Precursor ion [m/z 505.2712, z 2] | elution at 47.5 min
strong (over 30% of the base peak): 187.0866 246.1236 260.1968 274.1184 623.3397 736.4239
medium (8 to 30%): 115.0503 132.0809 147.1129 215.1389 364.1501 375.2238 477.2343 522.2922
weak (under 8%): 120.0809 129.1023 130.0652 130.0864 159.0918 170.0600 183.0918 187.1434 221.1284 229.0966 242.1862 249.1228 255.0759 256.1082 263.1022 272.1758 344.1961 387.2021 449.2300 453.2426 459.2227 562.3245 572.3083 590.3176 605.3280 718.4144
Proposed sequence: SWITFDLK (0.99)
Theoretical neutral mass: 1008.5280 Da; Precursor error: -0.2 ppm; Stretches of unproven order: S1-W2
Ion assignments: 120.0809 is imm F; 129.1023 is y1-H2O; 130.0864 is y1-NH3; 147.1129 is y1; 159.0918 is imm W; 187.1434 is internal IT-CO; 215.1389 is internal IT; 221.1284 is internal TF-CO; 242.1862 is y2-H2O; 246.1236 is a2; 249.1228 is internal TF; 256.1082 is b2-H2O; 260.1968 is y2; 263.1022 is internal FD; 274.1184 is b2; 364.1501 is internal TFD; 375.2238 is y3; 387.2021 is b3; 453.2426 is y7-NH3 2+; 477.2343 is internal ITFD; 522.2922 is y4; 605.3280 is y5-H2O; 623.3397 is y5; 718.4144 is y6-H2O; 736.4239 is y6

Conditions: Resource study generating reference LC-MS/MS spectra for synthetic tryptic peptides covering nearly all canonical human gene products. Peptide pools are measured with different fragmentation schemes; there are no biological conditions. Recorded for this sample: run type: standard. The peptide ions were fragmented by HCD. The peptides are synthetic standards.